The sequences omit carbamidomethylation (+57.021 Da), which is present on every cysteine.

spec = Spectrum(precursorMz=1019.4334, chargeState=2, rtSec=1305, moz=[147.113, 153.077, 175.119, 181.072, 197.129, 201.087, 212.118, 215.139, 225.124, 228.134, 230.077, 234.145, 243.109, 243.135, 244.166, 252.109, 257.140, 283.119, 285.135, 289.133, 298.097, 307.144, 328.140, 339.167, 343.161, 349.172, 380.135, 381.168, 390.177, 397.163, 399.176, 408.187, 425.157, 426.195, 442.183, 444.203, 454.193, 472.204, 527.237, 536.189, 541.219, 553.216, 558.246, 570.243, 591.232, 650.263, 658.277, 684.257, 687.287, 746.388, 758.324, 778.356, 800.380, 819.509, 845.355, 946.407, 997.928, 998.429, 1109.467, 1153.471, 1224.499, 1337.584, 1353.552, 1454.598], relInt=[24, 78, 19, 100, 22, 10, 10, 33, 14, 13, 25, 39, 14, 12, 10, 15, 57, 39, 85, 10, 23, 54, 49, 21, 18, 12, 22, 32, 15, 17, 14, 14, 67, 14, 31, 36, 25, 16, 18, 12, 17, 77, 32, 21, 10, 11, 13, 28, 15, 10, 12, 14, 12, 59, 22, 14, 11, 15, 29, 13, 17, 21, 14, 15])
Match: [+43.0058]-HFNQMLDYTSAENHCK - probable
Mods: carbamylation on the N-terminus
Molecular formula: C85H124N26O29S2
Calculated monoisotopic mass: 2036.8469 Da
Mass error: +2.6 ppm
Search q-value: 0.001
Neutral mass: 2036.852 Da
Fragment matches: {"147.113": "y1", "307.144": "y2", "444.203": "y3", "558.246": "y4", "687.287": "y5", "758.324": "y6", "845.355": "y7", "946.407": "y8", "1109.467": "y9", "1224.499": "y10", "1337.584": "y11", "181.072": "b1", "328.140": "b2", "442.183": "b3", "570.243": "b4", "289.133": "y2-H2O", "426.195": "y3-H2O", "541.219": "y4-NH3", "425.157": "b3-NH3", "553.216": "b4-NH3", "684.257": "b5-NH3", "153.077": "a1", "201.087": "internal AE", "243.109": "internal NQ", "252.109": "internal NH", "298.097": "internal HC", "390.177": "internal FNQ"}

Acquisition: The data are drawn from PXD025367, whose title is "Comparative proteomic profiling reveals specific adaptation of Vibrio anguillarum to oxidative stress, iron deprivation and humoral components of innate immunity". Sample details: organism: Vibrio anguillarum. Proteins were proteolysed with trypsin. Recorded with HCD fragmentation (instrument: Q Exactive).